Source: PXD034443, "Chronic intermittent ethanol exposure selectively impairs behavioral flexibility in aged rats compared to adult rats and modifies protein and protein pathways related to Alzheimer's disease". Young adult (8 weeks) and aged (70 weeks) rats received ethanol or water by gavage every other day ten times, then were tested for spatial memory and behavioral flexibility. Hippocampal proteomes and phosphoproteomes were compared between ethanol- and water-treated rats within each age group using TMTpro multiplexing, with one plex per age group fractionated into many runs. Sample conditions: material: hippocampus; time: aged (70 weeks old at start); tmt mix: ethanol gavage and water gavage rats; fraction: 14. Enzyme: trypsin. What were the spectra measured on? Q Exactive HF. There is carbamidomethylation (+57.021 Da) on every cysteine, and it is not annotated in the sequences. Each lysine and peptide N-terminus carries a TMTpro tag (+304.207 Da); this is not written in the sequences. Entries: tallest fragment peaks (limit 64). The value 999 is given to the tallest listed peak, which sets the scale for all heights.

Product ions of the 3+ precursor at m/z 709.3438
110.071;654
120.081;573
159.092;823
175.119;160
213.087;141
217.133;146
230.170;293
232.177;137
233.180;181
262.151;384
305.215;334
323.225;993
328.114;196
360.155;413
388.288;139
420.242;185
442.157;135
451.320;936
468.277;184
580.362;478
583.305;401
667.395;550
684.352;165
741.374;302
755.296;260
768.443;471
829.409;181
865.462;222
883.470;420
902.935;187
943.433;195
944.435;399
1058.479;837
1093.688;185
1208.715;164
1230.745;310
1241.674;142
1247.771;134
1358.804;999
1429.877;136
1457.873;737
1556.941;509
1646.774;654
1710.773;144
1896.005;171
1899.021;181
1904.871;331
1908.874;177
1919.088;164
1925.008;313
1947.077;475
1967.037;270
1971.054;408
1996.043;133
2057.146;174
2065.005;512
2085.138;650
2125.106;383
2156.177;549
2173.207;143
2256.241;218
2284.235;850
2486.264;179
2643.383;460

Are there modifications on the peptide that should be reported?
No, none to report.

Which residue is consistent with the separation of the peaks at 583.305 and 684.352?
The distance between the peaks is 101.047, which fits the residue mass of threonine (T), 101.048.

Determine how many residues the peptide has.
13 residues long.

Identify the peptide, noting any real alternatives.
YDTGSDNWDTSEK
Posterior probability: 99%

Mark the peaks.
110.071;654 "unknown"
120.081;573 "unknown"
159.092;823 "Imm-W"
175.119;160 "unknown"
213.087;141 "unknown"
217.133;146 "unknown"
230.170;293 "unknown"
232.177;137 "unknown"
233.180;181 "unknown"
262.151;384 "unknown"
305.215;334 "whole tag"
323.225;993 "unknown"
328.114;196 "unknown"
360.155;413 "unknown"
388.288;139 "unknown"
420.242;185 "unknown"
442.157;135 "unknown"
451.320;936 "y_1"
468.277;184 "b_1"
580.362;478 "y_2"
583.305;401 "b_2"
667.395;550 "y_3"
684.352;165 "b_3"
741.374;302 "b_4"
755.296;260 "unknown"
768.443;471 "y_4"
829.409;181 "unknown"
865.462;222 "y_5-H2O"
883.470;420 "y_5"
902.935;187 "unknown"
943.433;195 "b_6"
944.435;399 "unknown"
1058.479;837 "unknown"
1093.688;185 "unknown"
1208.715;164 "unknown"
1230.745;310 "unknown"
1241.674;142 "unknown"
1247.771;134 "unknown"
1358.804;999 "unknown"
1429.877;136 "unknown"
1457.873;737 "unknown"
1556.941;509 "unknown"
1646.774;654 "unknown"
1710.773;144 "unknown"
1896.005;171 "unknown"
1899.021;181 "unknown"
1904.871;331 "unknown"
1908.874;177 "unknown"
1919.088;164 "unknown"
1925.008;313 "unknown"
1947.077;475 "unknown"
1967.037;270 "unknown"
1971.054;408 "unknown"
1996.043;133 "unknown"
2057.146;174 "unknown"
2065.005;512 "unknown"
2085.138;650 "unknown"
2125.106;383 "unknown"
2156.177;549 "unknown"
2173.207;143 "unknown"
2256.241;218 "unknown"
2284.235;850 "unknown"
2486.264;179 "unknown"
2643.383;460 "unknown"

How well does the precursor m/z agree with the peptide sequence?
From the calculated m/z, 709.3438, an error of -0.1 ppm follows.

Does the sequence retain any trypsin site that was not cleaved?
Missed sites: 0.